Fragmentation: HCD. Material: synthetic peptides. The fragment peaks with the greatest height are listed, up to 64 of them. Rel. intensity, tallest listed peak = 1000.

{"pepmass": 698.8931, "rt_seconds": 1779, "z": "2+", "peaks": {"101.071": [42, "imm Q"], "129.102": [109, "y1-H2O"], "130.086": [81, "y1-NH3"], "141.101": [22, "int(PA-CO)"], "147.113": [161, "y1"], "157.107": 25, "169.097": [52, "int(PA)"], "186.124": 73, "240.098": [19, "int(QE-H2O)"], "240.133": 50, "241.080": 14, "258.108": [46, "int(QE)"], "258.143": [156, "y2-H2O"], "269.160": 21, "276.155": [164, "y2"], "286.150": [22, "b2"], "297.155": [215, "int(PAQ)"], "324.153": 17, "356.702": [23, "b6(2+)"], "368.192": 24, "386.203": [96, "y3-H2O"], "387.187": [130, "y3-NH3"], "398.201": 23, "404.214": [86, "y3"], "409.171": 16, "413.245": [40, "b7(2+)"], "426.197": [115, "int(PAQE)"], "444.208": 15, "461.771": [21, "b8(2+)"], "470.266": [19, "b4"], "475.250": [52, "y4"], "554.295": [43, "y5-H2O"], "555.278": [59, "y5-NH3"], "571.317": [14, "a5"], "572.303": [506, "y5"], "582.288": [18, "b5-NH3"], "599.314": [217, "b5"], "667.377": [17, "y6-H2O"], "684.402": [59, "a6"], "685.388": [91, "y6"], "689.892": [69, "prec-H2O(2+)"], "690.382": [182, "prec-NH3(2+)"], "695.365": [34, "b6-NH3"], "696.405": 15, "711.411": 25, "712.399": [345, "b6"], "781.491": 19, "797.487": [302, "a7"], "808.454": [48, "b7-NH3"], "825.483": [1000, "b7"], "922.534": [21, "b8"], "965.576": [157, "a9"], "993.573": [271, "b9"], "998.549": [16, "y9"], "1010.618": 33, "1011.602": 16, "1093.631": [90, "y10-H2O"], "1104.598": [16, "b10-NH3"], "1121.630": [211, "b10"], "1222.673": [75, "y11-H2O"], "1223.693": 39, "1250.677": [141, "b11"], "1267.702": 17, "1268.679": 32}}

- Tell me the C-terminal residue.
  K, that is, lysine.

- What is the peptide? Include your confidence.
  - REIAEILPAQEK: confident, 99%

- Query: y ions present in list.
  y1, y2, y3, y4, y5, y6 and y9.

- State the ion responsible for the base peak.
  m/z 825.483: b7, the first 7 residues (REIAEIL), charge 1+.

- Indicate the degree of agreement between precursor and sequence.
  The theoretical m/z is 698.8934, which gives an error of -0.4 ppm.

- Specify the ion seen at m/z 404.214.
  That's y3 at m/z 404.214, in other words the last 3 residues (QEK), charge 1+.